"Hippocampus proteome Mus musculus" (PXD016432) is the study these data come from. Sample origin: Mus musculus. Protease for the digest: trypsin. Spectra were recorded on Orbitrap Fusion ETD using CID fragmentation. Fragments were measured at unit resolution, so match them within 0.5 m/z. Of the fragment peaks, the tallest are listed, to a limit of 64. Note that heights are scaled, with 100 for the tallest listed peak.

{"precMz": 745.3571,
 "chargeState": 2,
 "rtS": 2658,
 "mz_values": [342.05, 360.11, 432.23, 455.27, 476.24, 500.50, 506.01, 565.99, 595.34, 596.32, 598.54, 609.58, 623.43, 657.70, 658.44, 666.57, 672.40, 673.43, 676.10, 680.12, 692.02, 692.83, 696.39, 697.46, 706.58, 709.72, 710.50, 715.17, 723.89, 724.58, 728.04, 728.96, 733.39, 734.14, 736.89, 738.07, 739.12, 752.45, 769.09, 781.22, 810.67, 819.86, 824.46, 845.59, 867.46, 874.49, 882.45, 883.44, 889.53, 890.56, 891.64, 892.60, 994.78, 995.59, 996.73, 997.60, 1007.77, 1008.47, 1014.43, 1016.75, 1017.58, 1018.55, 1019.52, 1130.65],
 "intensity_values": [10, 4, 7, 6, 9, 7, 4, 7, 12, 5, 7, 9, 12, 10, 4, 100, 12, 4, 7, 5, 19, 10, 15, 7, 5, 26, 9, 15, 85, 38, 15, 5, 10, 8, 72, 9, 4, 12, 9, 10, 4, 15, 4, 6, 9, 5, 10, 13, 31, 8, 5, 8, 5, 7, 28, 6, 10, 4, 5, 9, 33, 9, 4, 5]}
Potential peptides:
1) (+43.01)-DNSIQHEFSLTR, likely, 80%
Precursor neutral mass: 1488.700 Da
Labelled peaks:
* 476.24 = y4
* 623.43 = y5
* 752.45 = y6
* 889.53 = y7
* 1017.58 = y8
* 1130.65 = y9
* 565.99 = y9++
* 609.58 = y10++
* 666.57 = y11++
* 360.11 = b3
* 867.46 = b7
* 1014.43 = b8
* 342.05 = b3-H2O
* 455.27 = b4-H2O
* 890.56 = y7 isotope
* 1018.55 = y8 isotope